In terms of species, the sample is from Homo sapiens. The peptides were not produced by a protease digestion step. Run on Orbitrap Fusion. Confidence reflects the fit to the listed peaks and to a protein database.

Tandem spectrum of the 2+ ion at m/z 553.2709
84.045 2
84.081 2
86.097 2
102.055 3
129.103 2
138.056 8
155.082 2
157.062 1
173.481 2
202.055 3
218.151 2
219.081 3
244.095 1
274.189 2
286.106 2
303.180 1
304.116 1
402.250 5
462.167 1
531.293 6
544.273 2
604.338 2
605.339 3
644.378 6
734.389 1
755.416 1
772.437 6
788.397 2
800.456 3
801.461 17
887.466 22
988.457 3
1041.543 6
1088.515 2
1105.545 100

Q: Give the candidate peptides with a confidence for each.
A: AM[+15.9949]DQLEQRV (prob. 0.99)

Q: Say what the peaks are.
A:
* 274.189 = y2
* 402.250 = y3
* 531.293 = y4
* 644.378 = y5
* 772.437 = y6
* 887.466 = y7
* 219.081 = b2
* 462.167 = b4
* 988.457 = b8
* 755.416 = y6-NH3
* 155.082 = b2-CH4SO
* 544.273 = parent-H2O^2
* 1105.545 = parent
* 84.045 = imm. E-H2O
* 86.097 = imm. L/I
* 102.055 = imm. E